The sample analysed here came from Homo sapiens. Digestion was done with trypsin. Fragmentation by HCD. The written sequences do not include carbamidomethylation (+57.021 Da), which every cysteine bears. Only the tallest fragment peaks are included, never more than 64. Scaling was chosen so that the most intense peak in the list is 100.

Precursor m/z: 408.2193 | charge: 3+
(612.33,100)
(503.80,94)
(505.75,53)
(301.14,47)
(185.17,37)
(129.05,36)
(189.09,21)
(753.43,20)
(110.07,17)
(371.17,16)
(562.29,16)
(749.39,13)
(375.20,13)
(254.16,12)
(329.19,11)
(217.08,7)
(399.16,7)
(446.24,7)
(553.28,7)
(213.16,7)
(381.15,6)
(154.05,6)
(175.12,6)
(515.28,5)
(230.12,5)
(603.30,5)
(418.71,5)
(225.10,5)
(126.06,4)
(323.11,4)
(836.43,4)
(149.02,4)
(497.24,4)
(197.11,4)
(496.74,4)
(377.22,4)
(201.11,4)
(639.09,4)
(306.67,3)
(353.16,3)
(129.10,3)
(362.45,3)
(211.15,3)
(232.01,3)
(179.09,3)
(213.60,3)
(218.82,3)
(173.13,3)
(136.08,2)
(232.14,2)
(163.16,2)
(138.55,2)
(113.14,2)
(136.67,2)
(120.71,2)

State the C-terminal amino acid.
R, arginine.

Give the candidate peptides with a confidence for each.
VLSSSHPWGPR (prob. 0.99)

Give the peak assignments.
y5 = 612.33, y9++ = 505.75, a2 = 185.17, immonium H = 110.07, y10++ = 562.29, y6 = 749.39, y6++ = 375.20, y2-H2O = 254.16, y3 = 329.19, internal-SSSH = 399.16, y10-H2O++ = 553.28, b2 = 213.16, y1 = 175.12, y4 = 515.28, y7++ = 418.71, internal-SH = 225.10, y7 = 836.43, y9-H2O++ isotope = 497.24, internal-SH-CO = 197.11, y9-H2O++ = 496.74, y5++ = 306.67